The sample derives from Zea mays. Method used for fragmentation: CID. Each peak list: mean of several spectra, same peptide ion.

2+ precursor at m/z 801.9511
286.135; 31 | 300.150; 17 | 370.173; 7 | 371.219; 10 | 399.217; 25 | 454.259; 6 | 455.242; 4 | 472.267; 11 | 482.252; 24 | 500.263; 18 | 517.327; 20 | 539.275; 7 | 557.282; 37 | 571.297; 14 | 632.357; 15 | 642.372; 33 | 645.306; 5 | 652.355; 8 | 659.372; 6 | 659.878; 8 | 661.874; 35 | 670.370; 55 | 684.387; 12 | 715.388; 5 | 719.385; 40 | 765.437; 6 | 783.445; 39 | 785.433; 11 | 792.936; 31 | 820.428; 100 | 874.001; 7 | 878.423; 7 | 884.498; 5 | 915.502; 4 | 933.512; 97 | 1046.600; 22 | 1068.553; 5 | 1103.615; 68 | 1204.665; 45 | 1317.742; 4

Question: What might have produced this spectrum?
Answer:
1. VGELTGLLTSDLGSLK (confident)

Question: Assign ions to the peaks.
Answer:
517.327 → y5+
632.357 → y6+
719.385 → y7+
820.428 → y8+
933.512 → y9+
1046.600 → y10+
1103.615 → y11+
1204.665 → y12+
1317.742 → y13+
659.372 → y13++
286.135 → b3+
399.217 → b4+
500.263 → b5+
557.282 → b6+
670.370 → b7+
783.445 → b8+
884.498 → b9+
915.502 → y9-H2O+
715.388 → y14-NH3++
482.252 → b5-H2O+
539.275 → b6-H2O+
652.355 → b7-H2O+
765.437 → b8-H2O+
1068.553 → b11-H2O+
371.219 → a4+
472.267 → a5+
642.372 → a7+
792.936 → prec-H2O++
300.150 → int. GEL
659.878 → y13++ isotope

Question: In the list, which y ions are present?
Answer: y5, y6, y7, y8, y9, y10, y11, y12 and y13.

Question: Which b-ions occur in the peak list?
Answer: b3, b4, b5, b6, b7, b8 and b9.